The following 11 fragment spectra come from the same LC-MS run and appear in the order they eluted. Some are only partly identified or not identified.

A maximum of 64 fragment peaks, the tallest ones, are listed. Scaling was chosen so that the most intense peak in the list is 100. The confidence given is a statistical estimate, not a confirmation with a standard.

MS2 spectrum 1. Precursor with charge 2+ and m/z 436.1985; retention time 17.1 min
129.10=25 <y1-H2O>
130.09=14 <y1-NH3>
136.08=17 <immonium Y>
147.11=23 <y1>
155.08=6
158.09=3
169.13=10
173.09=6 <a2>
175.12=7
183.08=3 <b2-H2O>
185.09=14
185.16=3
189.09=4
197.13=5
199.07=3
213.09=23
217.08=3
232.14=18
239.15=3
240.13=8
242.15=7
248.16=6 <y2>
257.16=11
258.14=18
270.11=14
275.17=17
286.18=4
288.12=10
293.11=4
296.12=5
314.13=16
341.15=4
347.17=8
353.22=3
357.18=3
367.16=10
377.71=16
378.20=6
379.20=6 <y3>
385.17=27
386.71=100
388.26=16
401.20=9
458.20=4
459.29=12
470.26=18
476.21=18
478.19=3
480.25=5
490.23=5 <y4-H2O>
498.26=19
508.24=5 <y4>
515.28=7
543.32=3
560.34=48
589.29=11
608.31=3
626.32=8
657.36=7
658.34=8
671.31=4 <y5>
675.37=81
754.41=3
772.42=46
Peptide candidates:
* EAYEMTK	highly likely, 90%
Modifications: none; Cleavages seen: 5 of 6
Further peaks fit a co-eluting peptide: VPDTALQK, charge 2, m/z 436.25; its peaks: b2 197.13, y2 275.17, y3 388.26, y4 459.29, y5 560.34, y6 675.37, y7 772.42

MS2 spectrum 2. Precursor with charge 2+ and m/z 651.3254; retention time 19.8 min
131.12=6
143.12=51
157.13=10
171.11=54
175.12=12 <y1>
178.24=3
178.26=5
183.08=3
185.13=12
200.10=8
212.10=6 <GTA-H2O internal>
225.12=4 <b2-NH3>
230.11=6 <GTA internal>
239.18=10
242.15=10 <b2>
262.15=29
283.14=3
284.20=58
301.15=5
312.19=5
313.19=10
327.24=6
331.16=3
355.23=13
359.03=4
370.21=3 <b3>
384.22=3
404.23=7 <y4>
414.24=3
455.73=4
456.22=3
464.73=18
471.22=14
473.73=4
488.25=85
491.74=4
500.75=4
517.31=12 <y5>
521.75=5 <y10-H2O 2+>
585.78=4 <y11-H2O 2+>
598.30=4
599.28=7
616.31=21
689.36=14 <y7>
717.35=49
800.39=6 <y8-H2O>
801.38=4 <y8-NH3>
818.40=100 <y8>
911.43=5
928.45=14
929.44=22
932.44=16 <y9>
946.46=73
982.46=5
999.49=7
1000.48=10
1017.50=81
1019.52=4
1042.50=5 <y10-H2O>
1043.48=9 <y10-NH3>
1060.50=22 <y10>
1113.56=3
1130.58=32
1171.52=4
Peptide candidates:
* LQQNEGDLGTAR	almost certain, 99%
Modifications: none; Cleavages seen: 7 of 11
Further peaks fit a co-eluting peptide: AVLAQTTQPESR, charge 2, m/z 650.85; its peaks: b2 171.11, y2 262.15, b3 284.20, b4 355.23, y4 488.25, y5 616.31, y6 717.35, y8 946.46, y9 1017.50, y10 1130.58

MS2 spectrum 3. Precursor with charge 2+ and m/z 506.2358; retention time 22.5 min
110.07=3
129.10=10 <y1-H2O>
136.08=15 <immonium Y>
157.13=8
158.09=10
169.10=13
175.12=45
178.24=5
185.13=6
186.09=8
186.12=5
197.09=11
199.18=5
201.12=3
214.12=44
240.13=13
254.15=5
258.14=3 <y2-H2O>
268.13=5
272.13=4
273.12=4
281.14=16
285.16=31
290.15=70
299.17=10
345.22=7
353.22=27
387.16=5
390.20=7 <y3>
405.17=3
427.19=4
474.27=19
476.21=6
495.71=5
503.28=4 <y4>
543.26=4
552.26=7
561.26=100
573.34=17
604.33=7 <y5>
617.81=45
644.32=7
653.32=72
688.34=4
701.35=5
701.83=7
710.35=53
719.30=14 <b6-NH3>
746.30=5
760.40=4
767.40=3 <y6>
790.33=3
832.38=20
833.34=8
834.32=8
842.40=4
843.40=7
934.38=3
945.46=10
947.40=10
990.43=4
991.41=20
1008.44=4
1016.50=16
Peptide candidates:
* EDYTINEK	highly likely, 90%
Modifications: none; Cleavages seen: 4 of 7; Source protein: Dihydrodipicolinate synthetase (Moth_0631, Q2RKS9)
Further peaks fit a co-eluting peptide: TKGEPGTGNVVEAVR, charge 3, m/z 505.27; its peaks: y1 175.12, y3 345.22, y4 474.27, y5 573.34, b9 842.40

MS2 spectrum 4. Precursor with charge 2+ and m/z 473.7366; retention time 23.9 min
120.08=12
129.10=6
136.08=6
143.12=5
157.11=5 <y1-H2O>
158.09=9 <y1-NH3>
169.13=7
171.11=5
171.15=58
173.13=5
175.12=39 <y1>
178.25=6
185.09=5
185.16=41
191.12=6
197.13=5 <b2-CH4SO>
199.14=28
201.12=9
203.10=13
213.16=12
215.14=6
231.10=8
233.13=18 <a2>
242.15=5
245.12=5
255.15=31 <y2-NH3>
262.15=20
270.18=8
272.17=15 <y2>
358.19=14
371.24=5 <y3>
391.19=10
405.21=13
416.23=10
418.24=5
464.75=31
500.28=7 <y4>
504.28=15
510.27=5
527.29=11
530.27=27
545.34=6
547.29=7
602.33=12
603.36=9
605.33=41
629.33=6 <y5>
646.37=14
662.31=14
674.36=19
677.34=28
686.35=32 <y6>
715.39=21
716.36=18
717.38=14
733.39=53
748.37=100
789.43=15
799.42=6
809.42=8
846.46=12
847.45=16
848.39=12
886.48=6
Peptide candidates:
* M[Oxidation]LGEEVPR	almost certain, 99%
Modifications: oxidation on M1; Cleavages seen: 6 of 7

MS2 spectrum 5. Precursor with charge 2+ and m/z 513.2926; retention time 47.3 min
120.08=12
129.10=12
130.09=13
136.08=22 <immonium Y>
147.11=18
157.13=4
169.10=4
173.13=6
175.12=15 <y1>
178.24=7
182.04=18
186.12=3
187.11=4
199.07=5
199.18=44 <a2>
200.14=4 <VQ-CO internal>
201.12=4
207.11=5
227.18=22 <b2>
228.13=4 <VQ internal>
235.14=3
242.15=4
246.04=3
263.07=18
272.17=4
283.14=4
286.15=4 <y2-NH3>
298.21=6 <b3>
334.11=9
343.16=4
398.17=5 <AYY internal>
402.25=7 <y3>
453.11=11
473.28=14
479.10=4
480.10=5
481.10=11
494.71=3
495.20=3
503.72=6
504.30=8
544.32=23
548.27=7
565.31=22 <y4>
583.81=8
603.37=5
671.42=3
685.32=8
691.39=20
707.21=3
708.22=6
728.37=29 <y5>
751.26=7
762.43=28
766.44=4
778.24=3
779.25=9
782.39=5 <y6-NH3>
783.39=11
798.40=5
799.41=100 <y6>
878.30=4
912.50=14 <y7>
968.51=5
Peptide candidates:
* LLAYYVQR	almost certain, 99%
Modifications: none; Cleavages seen: 6 of 7; Source protein: DNA methylase N-4/N-6 (Moth_0639, Q2RKS2)

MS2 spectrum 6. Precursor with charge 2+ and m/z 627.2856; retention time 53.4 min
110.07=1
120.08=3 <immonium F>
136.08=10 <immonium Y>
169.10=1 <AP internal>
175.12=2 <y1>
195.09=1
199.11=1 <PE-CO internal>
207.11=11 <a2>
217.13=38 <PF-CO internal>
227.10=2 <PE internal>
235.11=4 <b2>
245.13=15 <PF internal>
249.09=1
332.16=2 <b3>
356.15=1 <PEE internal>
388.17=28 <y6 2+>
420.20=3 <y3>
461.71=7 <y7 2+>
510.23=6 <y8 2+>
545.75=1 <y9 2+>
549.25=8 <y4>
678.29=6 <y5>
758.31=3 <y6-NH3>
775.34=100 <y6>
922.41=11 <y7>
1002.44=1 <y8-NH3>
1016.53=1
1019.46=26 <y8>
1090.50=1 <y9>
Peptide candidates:
* YAPFPEEMNR	almost certain, 99%
Modifications: none; Cleavages seen: 8 of 9

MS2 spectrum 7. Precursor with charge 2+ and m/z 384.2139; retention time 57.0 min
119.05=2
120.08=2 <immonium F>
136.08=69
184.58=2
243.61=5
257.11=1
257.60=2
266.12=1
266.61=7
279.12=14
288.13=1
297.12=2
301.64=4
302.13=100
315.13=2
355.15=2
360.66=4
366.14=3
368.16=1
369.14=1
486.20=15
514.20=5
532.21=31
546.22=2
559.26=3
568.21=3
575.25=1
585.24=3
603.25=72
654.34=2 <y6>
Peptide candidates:
* LGFFGAR	about even, 60%

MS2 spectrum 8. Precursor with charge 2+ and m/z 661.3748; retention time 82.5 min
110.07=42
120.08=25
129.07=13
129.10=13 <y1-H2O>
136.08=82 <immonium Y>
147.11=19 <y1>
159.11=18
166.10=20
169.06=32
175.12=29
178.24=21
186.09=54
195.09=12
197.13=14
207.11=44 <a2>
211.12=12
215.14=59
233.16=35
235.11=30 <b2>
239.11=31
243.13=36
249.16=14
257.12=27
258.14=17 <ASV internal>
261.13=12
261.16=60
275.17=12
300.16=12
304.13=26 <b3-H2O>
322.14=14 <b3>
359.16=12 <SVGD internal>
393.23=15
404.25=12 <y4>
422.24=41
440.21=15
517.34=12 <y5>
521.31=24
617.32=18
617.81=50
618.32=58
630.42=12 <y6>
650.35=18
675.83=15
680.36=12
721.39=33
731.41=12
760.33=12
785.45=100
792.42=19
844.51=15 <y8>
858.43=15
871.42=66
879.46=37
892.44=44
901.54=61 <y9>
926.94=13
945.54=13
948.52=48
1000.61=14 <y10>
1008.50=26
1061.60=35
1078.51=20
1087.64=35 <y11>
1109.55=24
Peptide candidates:
* YASVGDVIIASVK	almost certain, 99%
Modifications: none; Cleavages seen: 8 of 12; Source protein: Large ribosomal subunit protein uL14 (rplN, Q2RFQ7)

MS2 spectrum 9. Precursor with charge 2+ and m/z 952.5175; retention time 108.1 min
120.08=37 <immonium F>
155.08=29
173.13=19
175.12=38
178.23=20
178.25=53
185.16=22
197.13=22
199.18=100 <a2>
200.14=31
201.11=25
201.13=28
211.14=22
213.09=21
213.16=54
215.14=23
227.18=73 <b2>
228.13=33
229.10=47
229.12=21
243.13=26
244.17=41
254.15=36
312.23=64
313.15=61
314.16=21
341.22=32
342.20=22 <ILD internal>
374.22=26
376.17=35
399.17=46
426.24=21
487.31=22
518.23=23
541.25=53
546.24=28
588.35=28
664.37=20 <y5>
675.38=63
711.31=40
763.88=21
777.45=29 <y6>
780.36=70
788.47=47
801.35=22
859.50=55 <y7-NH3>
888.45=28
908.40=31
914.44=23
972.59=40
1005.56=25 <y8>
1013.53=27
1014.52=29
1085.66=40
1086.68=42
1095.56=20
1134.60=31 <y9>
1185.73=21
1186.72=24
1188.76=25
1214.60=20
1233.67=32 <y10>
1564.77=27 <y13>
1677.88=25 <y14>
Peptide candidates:
* IILDSEVEEVIEQFLK	highly likely, 90%
Modifications: none; Cleavages seen: 7 of 15; Source protein: AAA ATPase (Moth_0291, Q2RLR4)

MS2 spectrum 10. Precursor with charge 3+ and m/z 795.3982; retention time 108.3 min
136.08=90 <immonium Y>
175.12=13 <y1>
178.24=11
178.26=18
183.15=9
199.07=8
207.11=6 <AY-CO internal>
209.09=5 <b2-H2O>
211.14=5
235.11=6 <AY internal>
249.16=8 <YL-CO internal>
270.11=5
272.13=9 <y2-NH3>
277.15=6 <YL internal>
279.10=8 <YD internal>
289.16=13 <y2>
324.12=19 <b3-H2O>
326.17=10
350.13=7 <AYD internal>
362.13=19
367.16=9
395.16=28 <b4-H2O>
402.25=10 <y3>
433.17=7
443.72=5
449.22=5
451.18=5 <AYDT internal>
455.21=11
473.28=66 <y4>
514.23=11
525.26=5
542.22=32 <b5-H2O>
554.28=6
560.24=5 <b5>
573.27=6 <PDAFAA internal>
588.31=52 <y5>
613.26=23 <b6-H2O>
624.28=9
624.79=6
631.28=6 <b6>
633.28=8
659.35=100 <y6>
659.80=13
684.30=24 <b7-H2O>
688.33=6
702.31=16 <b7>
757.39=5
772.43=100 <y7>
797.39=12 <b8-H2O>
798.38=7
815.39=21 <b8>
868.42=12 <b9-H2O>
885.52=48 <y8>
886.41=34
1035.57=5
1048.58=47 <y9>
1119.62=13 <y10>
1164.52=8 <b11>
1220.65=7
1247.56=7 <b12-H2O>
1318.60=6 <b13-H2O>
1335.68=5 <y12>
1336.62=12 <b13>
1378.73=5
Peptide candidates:
* EPDAFAALAYDTAYLLADAINR	almost certain, 99%
Modifications: none; Cleavages seen: 16 of 21

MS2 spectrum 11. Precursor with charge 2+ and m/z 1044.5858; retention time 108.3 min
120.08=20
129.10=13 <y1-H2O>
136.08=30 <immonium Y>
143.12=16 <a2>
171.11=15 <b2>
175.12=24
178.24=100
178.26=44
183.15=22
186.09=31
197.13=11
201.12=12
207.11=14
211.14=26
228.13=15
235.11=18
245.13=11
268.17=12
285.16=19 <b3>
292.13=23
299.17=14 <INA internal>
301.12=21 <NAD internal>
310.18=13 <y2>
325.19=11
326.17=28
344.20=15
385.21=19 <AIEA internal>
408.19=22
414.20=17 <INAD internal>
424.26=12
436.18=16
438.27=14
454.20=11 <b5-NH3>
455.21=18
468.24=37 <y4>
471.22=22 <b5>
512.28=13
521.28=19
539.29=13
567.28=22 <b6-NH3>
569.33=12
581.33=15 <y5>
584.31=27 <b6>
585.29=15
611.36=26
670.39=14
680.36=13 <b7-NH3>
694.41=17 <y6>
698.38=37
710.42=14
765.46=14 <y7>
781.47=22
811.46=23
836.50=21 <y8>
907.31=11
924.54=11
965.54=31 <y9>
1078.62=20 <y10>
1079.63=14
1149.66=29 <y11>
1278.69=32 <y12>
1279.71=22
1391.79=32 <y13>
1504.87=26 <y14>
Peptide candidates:
* GINADILLEAIEAALISAYK	almost certain, 99%
Modifications: none; Cleavages seen: 15 of 19

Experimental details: The sample under study is from Moorella thermoacetica ATCC 39073. Sample details: strain: ATCC 39073. Protein cleavage by trypsin. Acquisition: HCD on Orbitrap Fusion Lumos.